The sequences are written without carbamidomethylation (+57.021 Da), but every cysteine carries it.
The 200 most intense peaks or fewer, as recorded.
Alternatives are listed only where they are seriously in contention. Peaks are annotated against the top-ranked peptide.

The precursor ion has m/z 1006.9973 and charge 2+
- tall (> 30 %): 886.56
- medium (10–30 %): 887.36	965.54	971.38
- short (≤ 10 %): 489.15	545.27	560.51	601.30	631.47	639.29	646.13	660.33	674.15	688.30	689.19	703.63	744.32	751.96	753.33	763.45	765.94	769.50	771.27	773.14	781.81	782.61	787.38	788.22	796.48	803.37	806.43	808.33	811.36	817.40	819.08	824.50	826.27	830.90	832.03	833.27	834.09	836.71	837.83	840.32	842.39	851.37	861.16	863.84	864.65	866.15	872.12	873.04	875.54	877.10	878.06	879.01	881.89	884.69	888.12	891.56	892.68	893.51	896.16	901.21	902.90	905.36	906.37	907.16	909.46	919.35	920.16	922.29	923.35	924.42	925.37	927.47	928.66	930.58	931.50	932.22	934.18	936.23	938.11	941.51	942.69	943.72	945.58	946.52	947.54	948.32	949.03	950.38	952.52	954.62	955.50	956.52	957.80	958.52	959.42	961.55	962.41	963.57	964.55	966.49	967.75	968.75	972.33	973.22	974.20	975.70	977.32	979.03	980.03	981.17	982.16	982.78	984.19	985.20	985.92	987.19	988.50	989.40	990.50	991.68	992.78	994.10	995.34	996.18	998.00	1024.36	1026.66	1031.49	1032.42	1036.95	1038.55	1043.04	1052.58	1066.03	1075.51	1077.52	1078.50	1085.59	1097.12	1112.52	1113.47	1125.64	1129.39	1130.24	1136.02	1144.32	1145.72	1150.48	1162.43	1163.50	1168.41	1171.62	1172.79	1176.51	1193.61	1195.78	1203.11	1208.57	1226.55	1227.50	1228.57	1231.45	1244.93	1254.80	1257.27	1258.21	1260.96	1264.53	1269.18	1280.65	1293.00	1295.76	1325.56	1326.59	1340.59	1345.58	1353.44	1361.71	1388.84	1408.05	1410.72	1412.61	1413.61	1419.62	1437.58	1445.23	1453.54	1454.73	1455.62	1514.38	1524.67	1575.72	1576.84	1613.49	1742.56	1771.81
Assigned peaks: 489.15 = y5, 688.30 = y8 +GAA, 851.37 = y9 +Y, 965.54 = y10 +N, 1112.52 = y11 +F, 1226.55 = y12 +N, 1412.61 = y13 +W, 1575.72 = y14 +Y, 1771.81 = y16 +PV, 886.56 = y16(2+), 1325.56 = b11, 1524.67 = b14 +GAA, 1208.57 = y12-H2O, 769.50 = b7-H2O, 998.00 = prec-H2O(2+), 689.19 = y8+i, 966.49 = y10+i, 1113.47 = y11+i, 1227.50 = y12+i, 1326.59 = b11+i, 1413.61 = y13+i, 1576.84 = y14+i
Best candidate: GAIPVYWNFNYGAAGDGLK
Est. probability: 0.99
Mods: none; Calculated monoisotopic mass: 2011.9792 Da; Precursor error: +0.4 ppm; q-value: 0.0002

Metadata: The protease here was trypsin. Note that fragmentation was by CID. Low-resolution MS/MS; allow 0.5 m/z on fragment masses.